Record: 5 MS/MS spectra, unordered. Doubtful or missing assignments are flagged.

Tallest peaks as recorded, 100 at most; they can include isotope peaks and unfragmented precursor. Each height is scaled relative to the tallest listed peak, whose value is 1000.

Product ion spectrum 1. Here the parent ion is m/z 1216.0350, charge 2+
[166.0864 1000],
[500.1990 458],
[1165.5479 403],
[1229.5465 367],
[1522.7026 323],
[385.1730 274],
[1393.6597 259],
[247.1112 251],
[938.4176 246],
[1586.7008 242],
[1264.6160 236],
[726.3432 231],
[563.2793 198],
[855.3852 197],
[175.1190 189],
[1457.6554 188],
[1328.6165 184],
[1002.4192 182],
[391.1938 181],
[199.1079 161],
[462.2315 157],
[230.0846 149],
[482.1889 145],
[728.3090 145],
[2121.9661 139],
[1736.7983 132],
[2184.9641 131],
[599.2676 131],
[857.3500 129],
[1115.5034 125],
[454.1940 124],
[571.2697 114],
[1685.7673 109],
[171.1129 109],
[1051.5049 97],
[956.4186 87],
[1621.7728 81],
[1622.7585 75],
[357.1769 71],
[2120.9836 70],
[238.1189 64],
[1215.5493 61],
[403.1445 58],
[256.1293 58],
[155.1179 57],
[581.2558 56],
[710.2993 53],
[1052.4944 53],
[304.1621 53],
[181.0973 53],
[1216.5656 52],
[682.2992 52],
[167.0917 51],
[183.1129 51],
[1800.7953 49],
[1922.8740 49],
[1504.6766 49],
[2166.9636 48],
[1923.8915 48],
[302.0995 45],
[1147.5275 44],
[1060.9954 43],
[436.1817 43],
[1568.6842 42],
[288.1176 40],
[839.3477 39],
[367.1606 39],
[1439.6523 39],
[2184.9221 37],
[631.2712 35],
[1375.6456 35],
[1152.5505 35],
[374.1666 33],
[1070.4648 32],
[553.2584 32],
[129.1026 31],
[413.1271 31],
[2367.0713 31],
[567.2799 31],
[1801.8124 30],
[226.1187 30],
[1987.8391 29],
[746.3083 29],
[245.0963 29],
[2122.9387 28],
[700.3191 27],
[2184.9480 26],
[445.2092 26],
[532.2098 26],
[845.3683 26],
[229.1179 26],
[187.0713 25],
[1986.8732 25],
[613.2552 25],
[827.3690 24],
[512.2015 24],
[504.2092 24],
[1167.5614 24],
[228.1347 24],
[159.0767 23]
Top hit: [Acetyl]-M[Oxidation]VEGGVDIDLYADDIESDFNR
Probability: 30%
Matched peaks: 175.1190 y1, 1457.6554 y12, 1685.7673 y14, 1800.7953 y15, 1439.6523 y12-H2O, 631.2712 b6, 567.2799 b6-CH4SO, 1801.8124 y15 isotope, 746.3083 b7, 532.2098 b5, 504.2092 a5

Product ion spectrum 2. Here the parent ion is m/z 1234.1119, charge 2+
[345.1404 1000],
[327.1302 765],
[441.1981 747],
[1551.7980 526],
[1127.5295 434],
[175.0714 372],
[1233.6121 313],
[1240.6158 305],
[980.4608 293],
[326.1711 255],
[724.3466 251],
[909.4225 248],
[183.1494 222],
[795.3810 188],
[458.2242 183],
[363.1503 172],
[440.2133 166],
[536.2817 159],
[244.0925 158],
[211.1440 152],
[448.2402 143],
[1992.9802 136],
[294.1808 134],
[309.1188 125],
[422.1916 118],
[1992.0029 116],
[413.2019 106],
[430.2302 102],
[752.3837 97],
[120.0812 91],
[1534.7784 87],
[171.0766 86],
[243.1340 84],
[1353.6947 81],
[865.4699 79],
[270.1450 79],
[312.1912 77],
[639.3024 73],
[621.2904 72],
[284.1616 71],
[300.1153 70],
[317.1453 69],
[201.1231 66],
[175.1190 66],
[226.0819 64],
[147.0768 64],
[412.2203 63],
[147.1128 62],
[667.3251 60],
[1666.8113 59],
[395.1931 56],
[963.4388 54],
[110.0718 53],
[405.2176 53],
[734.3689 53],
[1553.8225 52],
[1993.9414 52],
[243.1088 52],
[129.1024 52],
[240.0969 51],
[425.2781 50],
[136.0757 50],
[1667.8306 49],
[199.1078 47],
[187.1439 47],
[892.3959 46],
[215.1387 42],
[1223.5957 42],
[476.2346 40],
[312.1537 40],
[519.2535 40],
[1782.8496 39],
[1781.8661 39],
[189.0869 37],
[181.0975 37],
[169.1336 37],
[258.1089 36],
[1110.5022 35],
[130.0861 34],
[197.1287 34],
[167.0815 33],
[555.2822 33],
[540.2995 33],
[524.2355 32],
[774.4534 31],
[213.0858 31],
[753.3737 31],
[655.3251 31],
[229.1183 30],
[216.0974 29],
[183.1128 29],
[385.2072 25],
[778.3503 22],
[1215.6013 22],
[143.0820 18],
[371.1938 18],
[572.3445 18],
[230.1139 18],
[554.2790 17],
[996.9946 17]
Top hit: no peptide assigned

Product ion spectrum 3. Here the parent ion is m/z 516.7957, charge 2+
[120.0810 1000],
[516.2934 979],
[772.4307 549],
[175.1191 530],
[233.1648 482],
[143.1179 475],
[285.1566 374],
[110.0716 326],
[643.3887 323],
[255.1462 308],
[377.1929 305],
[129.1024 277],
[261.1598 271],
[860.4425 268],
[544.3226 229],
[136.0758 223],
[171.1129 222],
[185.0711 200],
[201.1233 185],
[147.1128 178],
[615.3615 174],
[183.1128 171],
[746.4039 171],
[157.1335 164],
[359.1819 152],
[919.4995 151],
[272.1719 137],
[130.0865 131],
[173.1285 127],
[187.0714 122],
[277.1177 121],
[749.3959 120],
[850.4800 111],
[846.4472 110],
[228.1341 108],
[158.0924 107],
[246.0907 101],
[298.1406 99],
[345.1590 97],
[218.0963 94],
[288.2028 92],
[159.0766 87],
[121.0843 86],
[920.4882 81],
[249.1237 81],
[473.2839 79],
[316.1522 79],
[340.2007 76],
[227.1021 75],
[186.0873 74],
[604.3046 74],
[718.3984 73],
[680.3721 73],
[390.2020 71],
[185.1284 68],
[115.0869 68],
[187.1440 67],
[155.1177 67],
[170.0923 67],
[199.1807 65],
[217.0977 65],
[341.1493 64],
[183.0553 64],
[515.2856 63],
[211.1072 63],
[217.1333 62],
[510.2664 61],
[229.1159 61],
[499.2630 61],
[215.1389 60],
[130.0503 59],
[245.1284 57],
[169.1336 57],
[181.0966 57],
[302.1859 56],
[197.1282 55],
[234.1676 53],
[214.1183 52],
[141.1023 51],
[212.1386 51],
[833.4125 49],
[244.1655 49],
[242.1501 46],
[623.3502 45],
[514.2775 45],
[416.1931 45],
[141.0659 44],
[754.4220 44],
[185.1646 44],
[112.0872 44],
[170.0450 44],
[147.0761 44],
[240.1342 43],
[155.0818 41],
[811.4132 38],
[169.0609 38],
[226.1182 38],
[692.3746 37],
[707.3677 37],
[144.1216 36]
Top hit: IFEVANAIR
Probability: 98%
Matched peaks: 120.0810 imm. F, 772.4307 y7, 175.1191 y1, 233.1648 a2, 285.1566 int(VAN), 643.3887 y6, 261.1598 b2, 544.3226 y5, 919.4995 y8, 158.0924 y1-NH3, 288.2028 y2, 121.0843 imm. F isotope, 473.2839 y4, 390.2020 b3, 234.1676 a2 isotope, 754.4220 y7-H2O, 112.0872 imm. R-NH3

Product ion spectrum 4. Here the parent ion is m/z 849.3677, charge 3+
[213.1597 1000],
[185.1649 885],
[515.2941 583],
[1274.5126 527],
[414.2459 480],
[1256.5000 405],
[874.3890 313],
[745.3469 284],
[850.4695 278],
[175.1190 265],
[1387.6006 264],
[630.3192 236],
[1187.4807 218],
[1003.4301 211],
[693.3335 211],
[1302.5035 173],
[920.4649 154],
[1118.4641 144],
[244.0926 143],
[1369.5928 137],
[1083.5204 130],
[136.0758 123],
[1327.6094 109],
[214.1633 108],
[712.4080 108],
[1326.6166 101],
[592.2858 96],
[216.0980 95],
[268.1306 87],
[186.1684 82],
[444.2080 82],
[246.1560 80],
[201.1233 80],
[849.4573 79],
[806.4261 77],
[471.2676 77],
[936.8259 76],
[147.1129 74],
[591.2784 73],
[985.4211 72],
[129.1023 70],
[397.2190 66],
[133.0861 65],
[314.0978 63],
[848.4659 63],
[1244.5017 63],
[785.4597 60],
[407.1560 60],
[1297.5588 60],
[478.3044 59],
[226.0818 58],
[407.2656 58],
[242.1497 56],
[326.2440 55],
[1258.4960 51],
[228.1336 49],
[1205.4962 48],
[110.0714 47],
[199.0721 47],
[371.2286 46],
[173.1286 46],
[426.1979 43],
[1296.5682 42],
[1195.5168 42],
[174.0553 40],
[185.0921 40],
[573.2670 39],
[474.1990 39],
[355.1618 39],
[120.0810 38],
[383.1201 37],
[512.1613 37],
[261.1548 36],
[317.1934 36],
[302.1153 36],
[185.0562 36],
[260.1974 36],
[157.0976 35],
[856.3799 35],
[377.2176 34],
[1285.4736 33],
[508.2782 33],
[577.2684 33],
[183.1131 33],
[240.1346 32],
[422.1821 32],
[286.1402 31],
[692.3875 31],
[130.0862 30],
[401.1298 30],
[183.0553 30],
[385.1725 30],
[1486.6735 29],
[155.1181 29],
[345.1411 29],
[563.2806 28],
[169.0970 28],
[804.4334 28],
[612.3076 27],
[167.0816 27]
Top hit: not identified

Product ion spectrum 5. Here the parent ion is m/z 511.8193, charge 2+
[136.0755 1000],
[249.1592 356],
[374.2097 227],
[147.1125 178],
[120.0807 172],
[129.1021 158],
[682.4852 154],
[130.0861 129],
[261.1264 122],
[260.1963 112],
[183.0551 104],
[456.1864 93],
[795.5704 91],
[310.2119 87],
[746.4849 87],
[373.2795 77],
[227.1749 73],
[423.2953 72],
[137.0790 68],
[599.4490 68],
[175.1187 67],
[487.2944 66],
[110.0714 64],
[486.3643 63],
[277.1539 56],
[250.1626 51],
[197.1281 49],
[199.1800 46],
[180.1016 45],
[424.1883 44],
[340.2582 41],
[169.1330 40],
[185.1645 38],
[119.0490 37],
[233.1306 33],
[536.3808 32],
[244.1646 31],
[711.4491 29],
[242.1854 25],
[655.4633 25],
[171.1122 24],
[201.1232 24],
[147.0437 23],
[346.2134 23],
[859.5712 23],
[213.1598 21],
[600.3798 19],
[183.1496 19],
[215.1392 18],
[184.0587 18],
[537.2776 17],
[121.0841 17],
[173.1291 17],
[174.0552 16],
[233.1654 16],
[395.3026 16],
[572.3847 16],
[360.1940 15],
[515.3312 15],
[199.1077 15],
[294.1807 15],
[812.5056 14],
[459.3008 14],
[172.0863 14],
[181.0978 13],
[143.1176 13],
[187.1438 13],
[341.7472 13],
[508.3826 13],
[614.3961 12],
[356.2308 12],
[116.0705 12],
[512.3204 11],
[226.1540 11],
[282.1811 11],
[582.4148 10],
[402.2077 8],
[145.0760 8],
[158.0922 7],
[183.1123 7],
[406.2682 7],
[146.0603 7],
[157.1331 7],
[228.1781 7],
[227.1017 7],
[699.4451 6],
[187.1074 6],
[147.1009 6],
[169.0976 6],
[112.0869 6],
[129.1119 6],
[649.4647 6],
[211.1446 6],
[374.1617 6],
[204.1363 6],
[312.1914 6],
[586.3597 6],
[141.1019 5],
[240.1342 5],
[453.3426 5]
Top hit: YLM[Oxidation]LLLLK
Probability: 99%
Matched peaks: 136.0755 imm. Y, 249.1592 a2, 374.2097 int(LM[Oxidation]L), 147.1125 y1, 129.1021 y1-H2O, 682.4852 y6-CH4SO, 130.0861 y1-NH3, 261.1264 int(LM[Oxidation]), 260.1963 y2, 795.5704 y7-CH4SO, 746.4849 y6, 373.2795 y3, 227.1749 int(LL), 137.0790 imm. Y isotope, 599.4490 y5, 487.2944 int(LM[Oxidation]LL), 486.3643 y4, 277.1539 b2, 250.1626 a2 isotope, 199.1800 int(LL-CO), 424.1883 b3, 340.2582 int(LLL), 233.1306 int(LM[Oxidation]-CO), 242.1854 y2-H2O, 859.5712 y7, 537.2776 b4, 360.1940 b3-CH4SO, 582.4148 y5-NH3, 228.1781 int(LL) isotope, 699.4451 b6-CH4SO, 586.3597 b5-CH4SO, 453.3426 int(LLLL)

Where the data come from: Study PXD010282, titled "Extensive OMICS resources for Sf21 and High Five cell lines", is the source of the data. The study's record names Spodoptera frugiperda and Trichoplusia ni. Enzyme: trypsin. Fragment m/z values are singly charged equivalents where a charge could be assigned, and as recorded otherwise.